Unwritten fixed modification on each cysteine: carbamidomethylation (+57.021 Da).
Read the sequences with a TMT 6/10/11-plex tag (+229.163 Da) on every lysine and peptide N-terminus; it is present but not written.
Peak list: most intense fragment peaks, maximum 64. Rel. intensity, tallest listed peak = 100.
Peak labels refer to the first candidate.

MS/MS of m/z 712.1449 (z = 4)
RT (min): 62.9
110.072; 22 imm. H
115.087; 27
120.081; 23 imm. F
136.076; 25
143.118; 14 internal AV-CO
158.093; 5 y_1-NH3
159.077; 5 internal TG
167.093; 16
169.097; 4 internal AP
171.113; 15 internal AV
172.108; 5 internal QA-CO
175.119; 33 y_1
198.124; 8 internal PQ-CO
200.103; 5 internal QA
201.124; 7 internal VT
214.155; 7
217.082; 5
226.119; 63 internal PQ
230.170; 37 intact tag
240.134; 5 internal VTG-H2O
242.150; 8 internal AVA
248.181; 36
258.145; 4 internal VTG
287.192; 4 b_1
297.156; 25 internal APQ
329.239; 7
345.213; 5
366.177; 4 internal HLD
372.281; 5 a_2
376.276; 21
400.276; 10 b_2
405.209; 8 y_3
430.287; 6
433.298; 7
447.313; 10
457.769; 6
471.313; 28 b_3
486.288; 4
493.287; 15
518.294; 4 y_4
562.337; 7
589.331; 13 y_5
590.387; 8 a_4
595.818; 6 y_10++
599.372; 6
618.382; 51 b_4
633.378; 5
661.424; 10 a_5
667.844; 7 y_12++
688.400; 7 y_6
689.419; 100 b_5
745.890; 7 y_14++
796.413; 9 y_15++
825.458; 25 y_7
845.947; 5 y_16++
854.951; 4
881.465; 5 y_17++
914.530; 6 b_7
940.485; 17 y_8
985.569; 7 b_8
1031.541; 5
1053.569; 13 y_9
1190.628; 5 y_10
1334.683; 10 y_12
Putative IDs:
* GIAFAPQAVAVTGVGSHLDHVAITER | 0.99
Calculated monoisotopic mass: 2844.5449 Da
Precursor error: +2.0 ppm
Organism: Synechococcus elongatus
Precursor neutral mass: 2844.550 Da
Order not fixed by the main ion series: P6-Q7, G13-V14, G15-S16, T24-E25

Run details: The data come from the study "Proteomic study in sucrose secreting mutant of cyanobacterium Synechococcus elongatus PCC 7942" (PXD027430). This one is from Synechococcus elongatus PCC 7942 = FACHB-805. The proteins were cleaved with trypsin. The mass spectrometer was Q Exactive HF.